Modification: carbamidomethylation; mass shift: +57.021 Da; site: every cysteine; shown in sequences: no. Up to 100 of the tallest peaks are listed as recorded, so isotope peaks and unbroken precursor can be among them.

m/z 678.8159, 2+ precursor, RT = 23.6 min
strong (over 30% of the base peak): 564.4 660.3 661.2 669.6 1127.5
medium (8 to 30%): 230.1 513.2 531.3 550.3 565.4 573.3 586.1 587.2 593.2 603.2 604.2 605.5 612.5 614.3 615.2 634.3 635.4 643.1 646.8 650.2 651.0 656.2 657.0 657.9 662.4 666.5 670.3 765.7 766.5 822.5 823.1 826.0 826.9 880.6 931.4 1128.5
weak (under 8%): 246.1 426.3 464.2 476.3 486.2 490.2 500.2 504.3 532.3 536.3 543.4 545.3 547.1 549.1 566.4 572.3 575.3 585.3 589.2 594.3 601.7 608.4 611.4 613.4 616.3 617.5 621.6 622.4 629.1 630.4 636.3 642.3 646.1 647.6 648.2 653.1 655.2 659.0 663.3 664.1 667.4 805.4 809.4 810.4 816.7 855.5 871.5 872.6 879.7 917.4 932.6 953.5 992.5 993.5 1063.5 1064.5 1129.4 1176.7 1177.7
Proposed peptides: {"LPHSEGYM(+15.99)PVPN": 0.99}
Molecular formula: C60H89N15O19S
Calculated monoisotopic mass: 1355.6180 Da
Precursor error: -0.5 ppm
Backbone bonds with an ion: 4 of 11
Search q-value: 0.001
What each peak is: {"230.1": "y_2", "426.3": "y_4", "536.3": "a_5", "564.4": "b_5", "565.4": "b_5 isotope", "573.3": "y_5", "603.2": "b_6-H2O", "604.2": "b_6-H2O isotope", "669.6": "precursor-H2O++", "766.5": "b_7-H2O", "931.4": "b_8", "932.6": "b_8 isotope", "1127.5": "b_10", "1128.5": "b_10 isotope"}

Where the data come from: Synthetic tryptic peptide pools, 1 h LC gradient, Orbitrap Fusion Lumos, DDA with HCD, ion trap CID, ETD fragmentation methods. Experimental condition: run type: standard; material: synthetic tryptic peptide pool. The technique used to fragment the peptides was CID. The fragment scans are low resolution (about ±0.5 m/z). No biological sample was used; the peptides were synthesised.